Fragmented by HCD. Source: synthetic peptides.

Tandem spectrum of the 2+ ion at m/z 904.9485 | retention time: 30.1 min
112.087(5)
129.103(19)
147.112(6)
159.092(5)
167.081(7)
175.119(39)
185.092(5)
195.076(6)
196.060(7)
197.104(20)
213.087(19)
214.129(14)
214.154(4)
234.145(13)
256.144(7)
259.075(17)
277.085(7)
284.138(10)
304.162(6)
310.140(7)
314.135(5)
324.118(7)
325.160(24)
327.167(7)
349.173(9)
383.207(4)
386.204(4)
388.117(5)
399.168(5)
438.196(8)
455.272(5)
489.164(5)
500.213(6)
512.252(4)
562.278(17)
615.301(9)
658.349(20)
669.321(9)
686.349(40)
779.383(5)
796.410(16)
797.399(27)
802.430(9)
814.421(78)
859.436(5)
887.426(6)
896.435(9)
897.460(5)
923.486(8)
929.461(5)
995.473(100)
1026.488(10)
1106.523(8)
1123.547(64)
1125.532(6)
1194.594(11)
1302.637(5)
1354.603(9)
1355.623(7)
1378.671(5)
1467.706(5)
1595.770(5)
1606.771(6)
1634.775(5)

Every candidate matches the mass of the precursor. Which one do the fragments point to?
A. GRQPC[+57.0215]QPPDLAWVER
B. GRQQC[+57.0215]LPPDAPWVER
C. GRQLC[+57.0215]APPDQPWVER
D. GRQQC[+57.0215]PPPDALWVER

The answer is C. Series b and y, matched ions: 6 for A, 9 for B, 17 for C and 6 for D.

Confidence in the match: 0.99
Explained peaks: 112.087: Imm-R-17, 159.092: Imm-W, 175.119: y1, 185.092: int. PD-28, 197.104: b2-17, 213.087: int. PD, 214.129: b2, 256.144: int. PW-28, 284.138: int. PW, 304.162: y2, 310.140: int. PPD, 325.160: b3-17, 383.207: int. PWV, 386.204: y3-17, 438.196: int. PPDQ, 455.272: b4, 512.252: int. PWVE, 562.278: b10^2, 615.301: b5, 658.349: a6, 669.321: b6-17, 686.349: b6, 796.410: y6-18, 797.399: y6-17, 814.421: y6, 896.435: precursor-17^2, 929.461: y7, 995.473: b9, 1026.488: y8, 1106.523: b10-17, 1123.547: b10, 1194.594: y10, 1354.603: y11, 1467.706: y12, 1595.770: y13, 1606.771: a14, 1634.775: b14